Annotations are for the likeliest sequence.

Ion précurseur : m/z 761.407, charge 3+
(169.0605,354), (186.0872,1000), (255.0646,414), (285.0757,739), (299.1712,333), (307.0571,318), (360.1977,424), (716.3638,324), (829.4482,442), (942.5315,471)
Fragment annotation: 360.1977 y3, 716.3638 y6, 829.4482 y7, 942.5315 y8, 186.0872 b2, 299.1712 b3, 169.0605 b2-NH3
Ranked matches:
#1 GQIVNLTTDNANVLLQIDNAR (0.90)
Theoretical neutral mass: 2281.2026 Da | Bond coverage: 6 of 20 | Protein's organism: Rattus norvegicus | Observed mass: 2281.199 Da

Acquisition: Organism: Rattus norvegicus. Conditions of this sample: method: nanoLC-MS/MS, data-dependent acquisition, label-free. Proteins were subjected to digestion with trypsin.